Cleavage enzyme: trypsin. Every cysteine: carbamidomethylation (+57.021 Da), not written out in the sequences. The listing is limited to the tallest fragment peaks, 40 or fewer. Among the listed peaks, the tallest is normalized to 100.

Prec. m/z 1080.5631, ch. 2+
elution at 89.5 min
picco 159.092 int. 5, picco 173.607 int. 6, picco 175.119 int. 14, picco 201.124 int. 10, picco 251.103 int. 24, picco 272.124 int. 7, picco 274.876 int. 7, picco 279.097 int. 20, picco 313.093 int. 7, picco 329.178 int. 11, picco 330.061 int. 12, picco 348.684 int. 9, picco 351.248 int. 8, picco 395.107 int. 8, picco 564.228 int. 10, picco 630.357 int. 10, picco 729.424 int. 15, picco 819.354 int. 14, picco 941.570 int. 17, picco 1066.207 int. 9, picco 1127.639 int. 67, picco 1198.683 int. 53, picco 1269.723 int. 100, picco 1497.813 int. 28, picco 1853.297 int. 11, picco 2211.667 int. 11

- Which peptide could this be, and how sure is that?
  DYLDGVEVAAGELVVLENVR [secure, 99%]

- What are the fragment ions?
  175.119 y1 | 251.103 a2 | 272.124 int. DGV | 279.097 b2 | 564.228 b5 | 630.357 y5 | 729.424 y6 | 941.570 y8 | 1127.639 y10 | 1198.683 y11 | 1269.723 y12 | 1497.813 y14

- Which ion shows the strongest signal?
  The peak at m/z 1269.723 is y12: the last 12 residues (AAGELVVLENVR), charge 1+.

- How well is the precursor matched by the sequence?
  That is an error of +0.3 ppm, since the calculated m/z is 1080.5628.

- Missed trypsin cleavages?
  No missed sites.

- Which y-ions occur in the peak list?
  y1, y5, y6, y8, y10, y11, y12 and y14.